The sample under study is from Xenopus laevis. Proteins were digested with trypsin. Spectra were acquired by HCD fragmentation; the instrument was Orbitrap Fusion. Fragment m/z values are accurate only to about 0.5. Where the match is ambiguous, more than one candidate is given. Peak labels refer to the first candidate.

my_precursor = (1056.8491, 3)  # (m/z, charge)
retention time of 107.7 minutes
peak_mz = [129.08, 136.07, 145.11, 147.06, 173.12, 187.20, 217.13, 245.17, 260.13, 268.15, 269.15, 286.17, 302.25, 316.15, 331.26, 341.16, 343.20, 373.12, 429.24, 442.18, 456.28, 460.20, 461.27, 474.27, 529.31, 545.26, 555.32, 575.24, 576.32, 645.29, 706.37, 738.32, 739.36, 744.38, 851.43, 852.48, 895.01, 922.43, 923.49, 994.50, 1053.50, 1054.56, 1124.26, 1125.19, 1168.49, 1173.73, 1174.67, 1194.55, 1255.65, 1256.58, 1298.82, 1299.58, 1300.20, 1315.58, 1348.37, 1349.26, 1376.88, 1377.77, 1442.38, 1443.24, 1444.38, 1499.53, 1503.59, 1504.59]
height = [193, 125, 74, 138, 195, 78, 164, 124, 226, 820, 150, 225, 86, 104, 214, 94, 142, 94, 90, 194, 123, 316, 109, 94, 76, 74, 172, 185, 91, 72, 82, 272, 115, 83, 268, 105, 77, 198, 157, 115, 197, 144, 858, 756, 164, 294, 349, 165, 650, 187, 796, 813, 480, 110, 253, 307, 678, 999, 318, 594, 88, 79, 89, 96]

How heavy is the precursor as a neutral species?
3167.525 Da, found by subtracting 1.00728 from the m/z and multiplying the difference by 3.

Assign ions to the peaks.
{"y1-18": 129.08, "immonium Y": 136.07, "a2": 145.11, "y1": 147.06, "b2": 173.12, "y2": 260.13, "b3-18": 268.15, "b3": 286.17, "y3": 331.26, "y4-18": 442.18, "b5-18": 456.28, "y4": 460.20, "y4 13C": 461.27, "b5": 474.27, "a6": 545.26, "b6-18": 555.32, "y5": 575.24, "y5 13C": 576.32, "y6": 738.32, "y6 13C": 739.36, "y7": 851.43, "y7 13C": 852.48, "y8 or b9": 922.43, "y9": 1053.50, "y9 13C": 1054.56, "y19(2+) or b20(2+)": 1124.26, "y10": 1168.49, "y20(2+)": 1173.73, "y22(2+)": 1298.82, "y11": 1315.58, "y23(2+)": 1348.37, "y24(2+)": 1376.88, "y25(2+)": 1442.38, "y13": 1503.59, "y13 13C": 1504.59}

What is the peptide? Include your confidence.
* ATIMGVSYVPFREDVSTFDMALYDEALK [very high, 99%]

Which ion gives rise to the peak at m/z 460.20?
The peak at m/z 460.20 comes from y4, that is, the last 4 residues (EALK), charge 1+.